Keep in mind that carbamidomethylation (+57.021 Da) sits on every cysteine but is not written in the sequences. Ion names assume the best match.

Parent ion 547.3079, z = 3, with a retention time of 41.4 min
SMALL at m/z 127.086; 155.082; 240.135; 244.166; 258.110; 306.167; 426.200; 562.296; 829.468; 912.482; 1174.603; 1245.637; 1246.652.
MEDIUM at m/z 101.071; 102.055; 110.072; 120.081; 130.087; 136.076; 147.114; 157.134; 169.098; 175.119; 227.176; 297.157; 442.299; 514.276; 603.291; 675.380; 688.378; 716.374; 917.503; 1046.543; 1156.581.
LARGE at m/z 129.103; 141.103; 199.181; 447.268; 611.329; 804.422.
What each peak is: 175.12 y1, 447.27 y4, 562.30 y5, 675.38 y6, 804.42 y7, 917.50 y8, 1046.54 y9, 1174.60 y10, 1245.64 y11, 227.18 b2, 1156.58 y10-H2O, 199.18 a2, 240.14 internal APA, 297.16 internal PAQ, 426.20 internal PAQE, 101.07 imm. Q, 102.06 imm. E
Interpretation: LIAPAQEIEIDKSGR
Conf.: confident, 99%
Matched intensity: 42% | Bonds covered: 10 of 14 | Order not fixed by the main ion series: A3-P4, K12-G14

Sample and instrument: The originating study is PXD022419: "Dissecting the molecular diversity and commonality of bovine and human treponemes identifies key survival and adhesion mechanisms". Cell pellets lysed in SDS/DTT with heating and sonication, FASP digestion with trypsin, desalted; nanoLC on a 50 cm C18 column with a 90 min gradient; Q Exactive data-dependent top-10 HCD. Sample conditions: material: cell pellet. enzyme=trypsin. Mass spectrometer used: Q Exactive.